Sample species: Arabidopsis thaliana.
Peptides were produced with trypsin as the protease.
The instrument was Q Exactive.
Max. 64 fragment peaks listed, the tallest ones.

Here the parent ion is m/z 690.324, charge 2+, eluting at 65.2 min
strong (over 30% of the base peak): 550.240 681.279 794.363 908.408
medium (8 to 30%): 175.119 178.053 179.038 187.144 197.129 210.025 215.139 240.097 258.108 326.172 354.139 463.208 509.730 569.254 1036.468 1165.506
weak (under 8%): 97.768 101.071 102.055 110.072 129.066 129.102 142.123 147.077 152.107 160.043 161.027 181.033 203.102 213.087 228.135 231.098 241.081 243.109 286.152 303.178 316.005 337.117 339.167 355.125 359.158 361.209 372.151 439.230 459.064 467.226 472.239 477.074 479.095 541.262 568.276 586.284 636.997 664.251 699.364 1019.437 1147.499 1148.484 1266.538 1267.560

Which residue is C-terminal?
The residue is arginine (R).

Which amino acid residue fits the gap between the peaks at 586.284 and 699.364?
The interval measures 113.080 and matches leucine or isoleucine (L/I), residue mass 113.084.

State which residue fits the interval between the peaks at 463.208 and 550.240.
Taking the difference yields 87.032, in agreement with serine (S), residue mass 87.032.

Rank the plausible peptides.
LTEQNIMSC[+57.0215]QR [confident]

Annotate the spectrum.
175.119 y1 | 303.178 y2 | 463.208 y3 | 550.240 y4 | 681.279 y5 | 794.363 y6 | 908.408 y7 | 1036.468 y8 | 1165.506 y9 | 215.139 b2 | 472.239 b4 | 586.284 b5 | 699.364 b6 | 286.152 y2-17 | 664.251 y5-17 | 1019.437 y8-17 | 509.730 y8-18(2+) | 1147.499 y9-18 | 1148.484 y9-17 | 197.129 b2-18 | 326.172 b3-18 | 568.276 b5-18 | 569.254 b5-17 | 187.144 a2 | 203.102 internal TE-28 | 213.087 internal TE-18 | 228.135 internal NI | 231.098 internal TE | 240.097 internal EQ-18 | 243.109 internal QN | 258.108 internal EQ | 354.139 internal EQN-18 | 359.158 internal TEQ | 372.151 internal EQN | 101.071 imm Q | 102.055 imm E